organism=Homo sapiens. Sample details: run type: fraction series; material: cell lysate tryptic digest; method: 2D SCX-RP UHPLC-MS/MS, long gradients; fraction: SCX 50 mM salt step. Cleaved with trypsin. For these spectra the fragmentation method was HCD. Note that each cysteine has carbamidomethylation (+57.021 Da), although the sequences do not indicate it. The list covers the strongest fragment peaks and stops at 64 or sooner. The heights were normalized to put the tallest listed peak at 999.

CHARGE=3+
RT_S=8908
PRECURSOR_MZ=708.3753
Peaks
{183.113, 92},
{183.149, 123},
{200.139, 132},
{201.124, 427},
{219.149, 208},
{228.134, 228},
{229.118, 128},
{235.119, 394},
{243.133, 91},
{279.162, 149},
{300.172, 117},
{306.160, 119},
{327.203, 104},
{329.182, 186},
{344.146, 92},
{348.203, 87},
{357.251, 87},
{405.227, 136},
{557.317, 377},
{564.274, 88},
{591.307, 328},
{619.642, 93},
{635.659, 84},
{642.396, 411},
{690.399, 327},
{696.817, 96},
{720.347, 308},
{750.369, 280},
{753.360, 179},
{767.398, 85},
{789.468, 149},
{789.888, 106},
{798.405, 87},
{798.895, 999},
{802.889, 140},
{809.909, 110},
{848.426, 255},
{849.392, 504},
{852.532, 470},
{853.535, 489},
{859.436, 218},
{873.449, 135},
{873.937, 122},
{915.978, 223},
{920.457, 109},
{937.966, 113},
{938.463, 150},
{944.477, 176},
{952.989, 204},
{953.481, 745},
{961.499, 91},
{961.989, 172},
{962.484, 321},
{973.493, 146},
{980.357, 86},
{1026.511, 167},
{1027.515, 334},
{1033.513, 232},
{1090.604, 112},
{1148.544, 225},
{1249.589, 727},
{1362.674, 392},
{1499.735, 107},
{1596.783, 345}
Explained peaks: y2 +MR = 306.160, y3 +V = 405.227, y4 +W = 591.307, y5 +E = 720.347, y6 +Q(deam) = 849.392, y7 +I = 962.484, y8 +A = 1033.513, y9 +D = 1148.544, y10 +T = 1249.589, y11 +I = 1362.674, y12 +H = 1499.735, y12^2 = 750.369, y13 +P = 1596.783, y13^2 = 798.895, y14^2 +V = 848.426, y16^2 +QV = 961.989, b2 +TV = 201.124, b3 +Q = 329.182, y13-18^2 = 789.888, y16-18^2 = 952.989, y16-17^2 = 953.481, b2-18 = 183.113, internal VQ-28 = 200.139, internal VQ = 228.134, internal PH = 235.119, internal IQ(deam) = 243.133, internal VQV = 327.203, internal PHI = 348.203, internal PHITD = 564.274
Assignment: TVQVVPHITDAIQ(deam)EWVMR (99%)
Mods: deamidation on Q13
Mass error: +7.5 ppm
Share of listed intensity explained: 57%
Cleavages seen: 15 of 17
Protein: CTP synthase 1 (CTPS1, P17812)
Observed mass: 2122.104 Da
Order not fixed by the main ion series: T1-V2, M17-R18